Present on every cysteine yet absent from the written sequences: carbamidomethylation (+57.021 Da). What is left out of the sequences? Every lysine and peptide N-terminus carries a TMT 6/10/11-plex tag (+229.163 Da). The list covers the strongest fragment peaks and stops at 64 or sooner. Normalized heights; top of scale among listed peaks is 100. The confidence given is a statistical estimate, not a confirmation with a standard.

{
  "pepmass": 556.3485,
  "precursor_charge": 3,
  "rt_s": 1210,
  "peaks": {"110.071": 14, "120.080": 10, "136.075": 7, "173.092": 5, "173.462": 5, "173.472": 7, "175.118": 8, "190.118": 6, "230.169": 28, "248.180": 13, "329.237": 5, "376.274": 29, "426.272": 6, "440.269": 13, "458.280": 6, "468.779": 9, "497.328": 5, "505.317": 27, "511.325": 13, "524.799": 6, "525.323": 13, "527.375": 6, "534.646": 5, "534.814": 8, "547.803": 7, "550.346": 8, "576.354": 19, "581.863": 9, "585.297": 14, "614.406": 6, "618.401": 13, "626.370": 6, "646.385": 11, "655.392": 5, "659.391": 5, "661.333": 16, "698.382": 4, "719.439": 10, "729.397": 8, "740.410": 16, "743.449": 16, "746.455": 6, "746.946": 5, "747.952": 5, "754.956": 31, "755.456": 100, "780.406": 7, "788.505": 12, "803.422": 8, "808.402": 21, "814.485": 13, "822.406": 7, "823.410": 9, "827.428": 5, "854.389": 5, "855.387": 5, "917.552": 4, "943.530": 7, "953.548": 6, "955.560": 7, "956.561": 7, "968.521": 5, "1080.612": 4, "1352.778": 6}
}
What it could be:
1. KYEGLLEK (0.99)
PTMs: only the fixed ones
Theoretical neutral mass: 1666.0274 Da
Precursor error: -2.2 ppm
Backbone bonds with an ion: 7 of 7
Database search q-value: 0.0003
Protein: Nuclear distribution protein PAC1 (PAC1, G0S3A8)
Measured neutral mass: 1666.024 Da
Order taken from the database: none
Ions assigned:
Y immonium: 136.075
whole tag: 230.169
y1: 376.274
b3++: 440.269
b4++: 468.779
y2: 505.317
b5++: 525.323
p-H2O+++: 550.346
b6++: 581.863
y3: 618.401
b7++: 646.385
y5: 788.505
y6: 917.552
y7: 1080.612
Probable co-eluting peptide: ILASEAEM[+15.9949]AEK [z=3] - b3 527.375, y3 576.354, b4 614.406, b5 743.449, b6 814.485, b7 943.530

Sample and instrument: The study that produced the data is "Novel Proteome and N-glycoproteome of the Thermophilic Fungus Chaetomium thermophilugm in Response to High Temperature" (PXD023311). Sample species: Thermochaetoides thermophila. Sample conditions: strain: CGMCC 3.17990; material: mycelium; medium: CCM medium; time: 3 days growth; temperature: 30, 50 and 55 °C mixed in one TMT set; fraction: 8. Digestion of the proteins employed trypsin. Instrument: Q Exactive Plus (fragmentation by HCD).